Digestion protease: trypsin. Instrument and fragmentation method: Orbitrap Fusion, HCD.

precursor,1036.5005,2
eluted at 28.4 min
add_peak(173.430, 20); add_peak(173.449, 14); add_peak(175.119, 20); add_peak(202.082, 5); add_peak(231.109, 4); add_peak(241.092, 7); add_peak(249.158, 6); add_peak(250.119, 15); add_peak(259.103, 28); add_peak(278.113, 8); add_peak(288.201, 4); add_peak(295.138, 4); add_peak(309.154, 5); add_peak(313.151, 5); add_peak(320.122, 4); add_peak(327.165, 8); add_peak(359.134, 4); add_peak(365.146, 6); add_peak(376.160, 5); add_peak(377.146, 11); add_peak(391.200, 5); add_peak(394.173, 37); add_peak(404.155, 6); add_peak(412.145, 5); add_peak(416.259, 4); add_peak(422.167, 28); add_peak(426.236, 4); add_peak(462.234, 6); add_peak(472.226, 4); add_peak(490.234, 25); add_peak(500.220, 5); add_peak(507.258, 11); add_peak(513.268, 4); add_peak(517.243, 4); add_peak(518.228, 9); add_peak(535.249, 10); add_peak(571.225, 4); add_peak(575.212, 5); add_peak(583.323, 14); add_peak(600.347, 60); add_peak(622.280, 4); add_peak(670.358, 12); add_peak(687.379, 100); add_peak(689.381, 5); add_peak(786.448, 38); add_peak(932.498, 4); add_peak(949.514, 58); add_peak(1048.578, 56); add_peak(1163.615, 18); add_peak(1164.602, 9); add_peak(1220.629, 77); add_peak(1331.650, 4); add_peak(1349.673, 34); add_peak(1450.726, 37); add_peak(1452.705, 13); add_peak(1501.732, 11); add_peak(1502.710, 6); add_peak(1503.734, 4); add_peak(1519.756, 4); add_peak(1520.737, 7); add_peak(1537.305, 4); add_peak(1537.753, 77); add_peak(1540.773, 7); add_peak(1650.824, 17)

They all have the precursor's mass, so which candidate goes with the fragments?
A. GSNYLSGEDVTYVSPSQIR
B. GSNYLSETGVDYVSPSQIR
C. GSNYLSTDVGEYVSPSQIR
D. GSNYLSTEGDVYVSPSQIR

D. Matched b and y fragment ions: 14 for A, 16 for B, 15 for C and 18 for D.

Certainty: confident, 99%
Assigned peaks:
ion	m/z
y_1	175.12
SN internal	202.08
a_3	231.11
b_3-18	241.09
NY-28 internal	250.12
b_3	259.10
NY internal	278.11
y_2	288.20
PSQ-18 internal	295.14
PSQ internal	313.15
SNY internal	365.15
NYL internal	391.20
a_4	394.17
b_4-18	404.16
y_3	416.26
b_4	422.17
PSQI internal	426.24
a_5	507.26
b_5-18	517.24
b_5-17	518.23
b_5	535.25
y_5-17	583.32
y_5	600.35
b_6	622.28
y_6-17	670.36
y_6	687.38
y_7	786.45
y_8	949.51
y_9	1048.58
y_10	1163.62
y_11	1220.63
y_12-18	1331.65
y_12	1349.67
y_13	1450.73
y_14-18	1519.76
y_14-17	1520.74
y_14	1537.75
y_15	1650.82